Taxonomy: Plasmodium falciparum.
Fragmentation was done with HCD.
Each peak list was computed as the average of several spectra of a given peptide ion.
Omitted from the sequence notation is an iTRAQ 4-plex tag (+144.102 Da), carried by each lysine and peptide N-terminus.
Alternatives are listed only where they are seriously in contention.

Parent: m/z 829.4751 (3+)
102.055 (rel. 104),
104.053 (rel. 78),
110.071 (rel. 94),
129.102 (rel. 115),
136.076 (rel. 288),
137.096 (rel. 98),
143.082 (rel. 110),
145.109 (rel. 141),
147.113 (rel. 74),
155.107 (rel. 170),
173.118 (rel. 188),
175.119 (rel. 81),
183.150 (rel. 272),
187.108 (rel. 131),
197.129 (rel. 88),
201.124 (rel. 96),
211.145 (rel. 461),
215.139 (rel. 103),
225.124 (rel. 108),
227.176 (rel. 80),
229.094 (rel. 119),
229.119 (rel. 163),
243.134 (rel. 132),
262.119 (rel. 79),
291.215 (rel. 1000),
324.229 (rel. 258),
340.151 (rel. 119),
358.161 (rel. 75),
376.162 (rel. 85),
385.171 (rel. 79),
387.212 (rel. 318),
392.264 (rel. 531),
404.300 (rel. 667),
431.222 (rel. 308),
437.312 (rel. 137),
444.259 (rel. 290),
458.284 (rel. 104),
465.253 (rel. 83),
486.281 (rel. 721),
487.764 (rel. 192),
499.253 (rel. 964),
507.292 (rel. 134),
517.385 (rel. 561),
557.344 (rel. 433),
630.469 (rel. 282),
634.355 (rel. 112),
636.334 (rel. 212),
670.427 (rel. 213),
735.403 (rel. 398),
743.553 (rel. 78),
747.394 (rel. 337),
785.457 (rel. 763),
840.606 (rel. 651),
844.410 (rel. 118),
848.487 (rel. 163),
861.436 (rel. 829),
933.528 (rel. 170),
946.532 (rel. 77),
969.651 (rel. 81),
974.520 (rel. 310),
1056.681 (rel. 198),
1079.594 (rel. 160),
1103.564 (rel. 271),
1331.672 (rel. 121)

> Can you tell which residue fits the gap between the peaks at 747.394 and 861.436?
With a residue mass of 114.043, asparagine (N) matches the gap of 114.042.

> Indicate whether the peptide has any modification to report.
No, none.

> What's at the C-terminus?
Lysine, written K.

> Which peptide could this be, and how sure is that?
1. NQVFNNIELDVSEPLILLK: 99%

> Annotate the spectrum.
Imm-E 102.055, cleaved tag 145.109, internal PL-CO 183.150, internal VS 187.108, internal LD-CO 201.124, internal PL 211.145, internal IE-CO 215.139, internal IE-H2O 225.124, internal LI 227.176, internal NN 229.094, internal LD 229.119, internal IE 243.134, internal FN 262.119, y1 291.215, internal PLI 324.229, internal ELD-H2O 340.151, internal ELD 358.161, internal FNN 376.162, b2 387.212, y2 404.300, internal PLIL 437.312, a3 458.284, b3 486.281, y3 517.385, y4 630.469, y5 743.553, b5 747.394, y6 840.606, b6-NH3 844.410, b6 861.436, a7 946.532, y7 969.651, b7 974.520, y8 1056.681, b8 1103.564, b10 1331.672

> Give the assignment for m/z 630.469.
The peak at m/z 630.469 is assigned to y4, which represents the last 4 residues (ILLK), charge 1+.

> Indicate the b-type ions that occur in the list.
b2, b3, b5, b6, b7, b8 and b10.

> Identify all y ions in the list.
y1, y2, y3, y4, y5, y6, y7 and y8.